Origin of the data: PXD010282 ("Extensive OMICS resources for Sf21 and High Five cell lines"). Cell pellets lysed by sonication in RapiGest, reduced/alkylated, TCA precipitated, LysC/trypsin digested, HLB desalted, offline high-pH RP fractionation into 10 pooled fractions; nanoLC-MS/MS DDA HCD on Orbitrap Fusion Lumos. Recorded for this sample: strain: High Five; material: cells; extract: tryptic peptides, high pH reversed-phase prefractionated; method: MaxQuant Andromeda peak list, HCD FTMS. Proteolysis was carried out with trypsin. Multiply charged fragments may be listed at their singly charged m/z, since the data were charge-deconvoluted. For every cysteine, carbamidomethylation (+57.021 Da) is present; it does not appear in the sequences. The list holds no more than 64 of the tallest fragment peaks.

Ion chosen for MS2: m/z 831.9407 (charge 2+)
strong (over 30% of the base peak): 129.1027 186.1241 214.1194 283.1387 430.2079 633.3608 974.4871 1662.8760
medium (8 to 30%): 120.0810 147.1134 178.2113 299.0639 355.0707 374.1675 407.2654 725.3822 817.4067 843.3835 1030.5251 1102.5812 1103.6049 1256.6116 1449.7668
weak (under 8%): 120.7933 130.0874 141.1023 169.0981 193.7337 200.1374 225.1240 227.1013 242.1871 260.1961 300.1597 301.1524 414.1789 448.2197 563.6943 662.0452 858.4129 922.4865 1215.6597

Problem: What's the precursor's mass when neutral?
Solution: 1661.867 Da, obtained as 2 × (m/z − 1.00728).

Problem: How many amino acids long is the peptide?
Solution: Residue count: 14.

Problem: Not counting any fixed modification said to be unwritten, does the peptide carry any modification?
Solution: Nope.

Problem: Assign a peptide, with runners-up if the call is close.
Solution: NVSFIKPEDPEFLK
Probability: 99%
Alternative assignments: none in contention

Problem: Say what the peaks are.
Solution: y1 at 147.1134, y2 at 260.1961, y3 at 407.2654, y5 at 633.3608, y8 at 974.4871, y9 at 1102.5812, y10 at 1215.6597, y12 at 1449.7668, y12++ at 725.3822, b2 at 214.1194, b3 at 301.1524, b4 at 448.2197, b9 at 1030.5251, b11 at 1256.6116, y1-H2O at 129.1027, y1-NH3 at 130.0874, y2-H2O at 242.1871, b3-H2O at 283.1387, b4-H2O at 430.2079, a2 at 186.1241, parent at 1662.8760, internal PE at 227.1013, immonium F at 120.0810

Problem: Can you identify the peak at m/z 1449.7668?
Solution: It is y12 at m/z 1449.7668: the last 12 residues (SFIKPEDPEFLK), charge 1+.

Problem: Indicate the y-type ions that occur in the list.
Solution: y1, y2, y3, y5, y8, y9, y10 and y12.

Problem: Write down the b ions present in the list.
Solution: b2, b3, b4, b9 and b11.

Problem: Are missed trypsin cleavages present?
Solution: It has none.